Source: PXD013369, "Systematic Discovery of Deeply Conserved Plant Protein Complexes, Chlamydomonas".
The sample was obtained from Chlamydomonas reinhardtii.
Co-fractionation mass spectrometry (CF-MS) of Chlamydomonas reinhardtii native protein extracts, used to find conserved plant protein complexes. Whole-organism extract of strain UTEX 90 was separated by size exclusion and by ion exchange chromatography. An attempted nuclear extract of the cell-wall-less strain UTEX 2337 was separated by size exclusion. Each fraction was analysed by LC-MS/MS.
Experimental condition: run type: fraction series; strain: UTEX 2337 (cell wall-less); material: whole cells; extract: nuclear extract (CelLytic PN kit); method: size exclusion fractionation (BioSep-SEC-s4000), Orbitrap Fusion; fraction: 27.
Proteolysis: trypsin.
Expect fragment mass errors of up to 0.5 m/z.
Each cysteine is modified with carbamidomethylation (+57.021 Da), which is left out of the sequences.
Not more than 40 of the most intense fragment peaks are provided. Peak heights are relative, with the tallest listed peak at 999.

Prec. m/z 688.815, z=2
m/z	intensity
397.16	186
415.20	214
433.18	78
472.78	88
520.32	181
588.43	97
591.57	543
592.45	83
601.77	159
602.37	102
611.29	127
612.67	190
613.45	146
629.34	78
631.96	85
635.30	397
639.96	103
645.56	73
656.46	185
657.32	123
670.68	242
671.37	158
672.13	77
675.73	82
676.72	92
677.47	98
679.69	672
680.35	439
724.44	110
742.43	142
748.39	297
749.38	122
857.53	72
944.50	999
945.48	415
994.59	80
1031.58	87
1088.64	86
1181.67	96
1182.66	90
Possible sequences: {"GGSSGSPVIDCQGR": "very high, 99%"}
Formula: C53H89N19O22S; Calculated mass: 1375.6150 Da; Bonds covered: 8 of 13; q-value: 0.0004; Source protein: PDZ domain-containing protein (CHLRE_03g180650v5, A0A2K3DXQ8); Species: Chlamydomonas reinhardtii; Observed mass: 1375.615 Da
Peak annotations: 520.32 y4, 635.30 y5 +D, 748.39 y6 +I, 944.50 y8 +PV, 472.78 y8^2, 1031.58 y9 +S, 1088.64 y10 +G, 588.43 y11^2 +S, 631.96 y12^2 +S, 433.18 b6, 629.34 b8 +PV, 742.43 b9 +I, 857.53 b10 +D, 415.20 b6-H2O, 611.29 b8-H2O, 724.44 b9-H2O, 679.69 parent-H2O^2, 749.38 y6 iso1, 945.48 y8 iso1